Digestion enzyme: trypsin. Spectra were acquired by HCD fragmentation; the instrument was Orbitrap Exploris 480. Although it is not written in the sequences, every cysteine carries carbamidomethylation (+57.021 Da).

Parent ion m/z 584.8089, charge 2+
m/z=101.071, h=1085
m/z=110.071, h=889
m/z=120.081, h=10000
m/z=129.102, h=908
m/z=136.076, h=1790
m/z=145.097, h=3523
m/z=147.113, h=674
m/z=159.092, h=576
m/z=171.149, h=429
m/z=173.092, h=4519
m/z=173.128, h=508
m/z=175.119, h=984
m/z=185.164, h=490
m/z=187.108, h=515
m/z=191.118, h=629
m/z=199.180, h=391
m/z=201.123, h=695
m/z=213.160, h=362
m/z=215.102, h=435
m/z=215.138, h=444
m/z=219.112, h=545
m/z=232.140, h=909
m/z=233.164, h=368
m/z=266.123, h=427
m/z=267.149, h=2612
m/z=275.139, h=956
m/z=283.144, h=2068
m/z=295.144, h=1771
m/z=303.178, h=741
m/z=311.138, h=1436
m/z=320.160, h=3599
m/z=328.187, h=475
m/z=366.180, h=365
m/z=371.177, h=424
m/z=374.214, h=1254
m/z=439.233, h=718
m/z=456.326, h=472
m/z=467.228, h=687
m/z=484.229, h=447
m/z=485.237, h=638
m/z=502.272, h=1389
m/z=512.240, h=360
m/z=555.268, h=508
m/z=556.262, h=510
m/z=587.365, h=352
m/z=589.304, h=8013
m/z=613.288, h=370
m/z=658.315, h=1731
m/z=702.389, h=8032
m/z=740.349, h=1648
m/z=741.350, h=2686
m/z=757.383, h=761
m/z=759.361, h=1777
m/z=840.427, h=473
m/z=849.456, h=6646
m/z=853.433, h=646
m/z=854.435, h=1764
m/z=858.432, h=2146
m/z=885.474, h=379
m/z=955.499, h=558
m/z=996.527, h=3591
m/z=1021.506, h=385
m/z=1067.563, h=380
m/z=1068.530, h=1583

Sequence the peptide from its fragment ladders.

The 2+ precursor at m/z 584.8089 corresponds to a neutral mass of 1167.603 Da.

y-ion series, C-terminus onward, starting at 19.018 (water plus a proton):
y1 175.119: +156.101 = R
y2 232.140: +57.021 = G
y3 303.178: +71.038 = A
y4 374.214: +71.036 = A
y5 502.272: +128.058 = Q
y6 589.304: +87.032 = S
y7 702.389: +113.085 = L/I
y8 849.456: +147.067 = F
y9 996.527: +147.071 = F
y10 1067.563: +71.036 = A
MH+ - last y ion: 101.05 = T

Here is the b series, read from the N-terminus and starting from a proton (1.007):
b2 173.092: +172.085 = a gap that fits A + T (order open)
b3 320.160: +147.068 = F
b4 467.228: +147.068 = F

Peptide match TAFFLSQAAGR; calc. mass 1167.604 Da. The ladders do not distinguish L from I.

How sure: 0.99
Marked peaks: 175.12 -> y1, 232.14 -> y2, 303.18 -> y3, 374.21 -> y4, 502.27 -> y5, 589.30 -> y6, 702.39 -> y7, 849.46 -> y8, 996.53 -> y9, 1067.56 -> y10, 173.09 -> b2, 320.16 -> b3, 467.23 -> b4, 145.10 -> a2, 439.23 -> a4, 173.13 -> int LS-CO, 191.12 -> int AF-CO, 201.12 -> int LS, 219.11 -> int AF, 267.15 -> int FF-CO, 295.14 -> int FF, 366.18 -> int AFF, 101.07 -> imm(Q), 120.08 -> imm(F)